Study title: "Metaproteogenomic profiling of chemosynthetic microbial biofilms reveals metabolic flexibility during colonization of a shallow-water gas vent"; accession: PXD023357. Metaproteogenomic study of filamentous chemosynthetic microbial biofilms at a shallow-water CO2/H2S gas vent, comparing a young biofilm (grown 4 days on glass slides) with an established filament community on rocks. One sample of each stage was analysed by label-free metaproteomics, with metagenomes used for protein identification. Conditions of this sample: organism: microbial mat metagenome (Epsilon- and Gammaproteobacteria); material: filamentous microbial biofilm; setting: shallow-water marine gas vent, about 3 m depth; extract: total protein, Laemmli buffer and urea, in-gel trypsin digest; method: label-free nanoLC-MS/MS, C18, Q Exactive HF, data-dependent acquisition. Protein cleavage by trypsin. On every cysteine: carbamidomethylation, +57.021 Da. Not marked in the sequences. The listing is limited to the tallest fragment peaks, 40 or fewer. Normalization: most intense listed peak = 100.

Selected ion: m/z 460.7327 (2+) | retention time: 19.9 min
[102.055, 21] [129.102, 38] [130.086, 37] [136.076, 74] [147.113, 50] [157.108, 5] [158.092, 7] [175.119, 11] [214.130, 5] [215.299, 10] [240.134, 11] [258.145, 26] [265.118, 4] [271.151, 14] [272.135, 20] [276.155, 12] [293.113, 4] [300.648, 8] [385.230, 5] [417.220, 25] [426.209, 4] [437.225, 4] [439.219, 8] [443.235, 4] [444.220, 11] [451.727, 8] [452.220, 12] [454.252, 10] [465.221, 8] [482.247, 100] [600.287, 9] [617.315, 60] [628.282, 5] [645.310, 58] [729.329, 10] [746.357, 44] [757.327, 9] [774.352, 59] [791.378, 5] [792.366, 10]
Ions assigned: y(1) (147.11) | y(2) (276.16) | y(3) (439.22) | b(2) (214.13) | b(3) (271.15) | b(5) (482.25) | b(6) (645.31) | b(7) (774.35) | y(1)-18 (129.10) | y(1)-17 (130.09) | y(2)-18 (258.15) | b(5)-17 (465.22) | b(6)-17 (628.28) | b(7)-17 (757.33) | a(5) (454.25) | a(6) (617.32) | a(7) (746.36) | p-18^2 (451.73) | p-17^2 (452.22) | YE-28 internal (265.12) | YE internal (293.11) | imm. E (102.06) | imm. Y (136.08)
First choice: RGGPNYEK (confidence 0.98)
Elemental formula: C39H61N13O13
Calculated monoisotopic mass: 919.4512 Da
Error: -0.4 ppm
Backbone bonds with an ion: 5 of 7
Order not fixed by the main ion series: R1-G2, P4-N5